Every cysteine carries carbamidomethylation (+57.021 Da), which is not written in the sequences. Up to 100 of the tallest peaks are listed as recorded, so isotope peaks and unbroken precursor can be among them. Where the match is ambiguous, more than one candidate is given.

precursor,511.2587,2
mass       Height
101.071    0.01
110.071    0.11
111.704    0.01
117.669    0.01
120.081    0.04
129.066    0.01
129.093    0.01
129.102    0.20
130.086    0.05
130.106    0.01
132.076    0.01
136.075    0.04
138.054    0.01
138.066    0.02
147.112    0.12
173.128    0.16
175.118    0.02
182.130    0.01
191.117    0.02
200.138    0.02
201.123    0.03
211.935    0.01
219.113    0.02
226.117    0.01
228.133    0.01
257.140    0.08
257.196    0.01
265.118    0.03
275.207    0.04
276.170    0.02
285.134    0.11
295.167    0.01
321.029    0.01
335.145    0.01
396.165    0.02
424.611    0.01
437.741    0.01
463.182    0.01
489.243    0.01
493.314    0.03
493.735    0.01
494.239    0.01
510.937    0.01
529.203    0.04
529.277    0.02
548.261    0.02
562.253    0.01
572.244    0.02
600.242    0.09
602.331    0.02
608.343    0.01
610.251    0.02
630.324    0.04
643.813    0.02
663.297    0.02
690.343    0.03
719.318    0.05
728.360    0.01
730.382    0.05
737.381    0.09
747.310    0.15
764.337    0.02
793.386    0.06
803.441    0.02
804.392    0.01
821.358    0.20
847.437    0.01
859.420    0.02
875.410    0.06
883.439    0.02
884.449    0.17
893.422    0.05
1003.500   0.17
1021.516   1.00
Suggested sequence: HFEDAFKK - very high
Modified residues: none; Elemental formula: C48H68N12O13; Theoretical neutral mass: 1020.5029 Da; Error: -0.0 ppm; Bonds covered: 7 of 7; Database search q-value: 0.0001; Source protein: Nuclear valosin-containing protein-like (Nvl, Q9DBY8); Position in protein: 826-833; Protein's organism: Mus musculus; Neutral mass: 1020.503 Da
Fragment matches: 110.071 -> immonium H | 120.081 -> immonium F | 129.102 -> y1-H2O | 130.086 -> y1-NH3 | 130.106 -> y1-H2O 13C | 147.112 -> y1 | 257.140 -> a2 | 257.196 -> y2-H2O | 275.207 -> y2 | 285.134 -> b2 | 396.165 -> b3-H2O | 463.182 -> int FEDA | 493.314 -> y4 | 529.203 -> b4 | 572.244 -> a5 | 600.242 -> b5 | 608.343 -> y5 | 719.318 -> a6 | 737.381 -> y6 | 747.310 -> b6 | 875.410 -> b7 | 884.449 -> y7 | 1021.516 -> p

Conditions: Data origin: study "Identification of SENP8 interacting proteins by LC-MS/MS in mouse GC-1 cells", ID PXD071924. The biological material was derived from Mus musculus. Experimental condition: strain: GC-1 spermatogonial cell line; material: cell lysate; genotype: Flag-SENP8 overexpression; extract: anti-Flag immunoprecipitation, in-gel digest. The digestion used trypsin. Source instrument: Orbitrap Fusion Lumos. Multiply charged fragments may be listed at their singly charged m/z, since the data were charge-deconvoluted.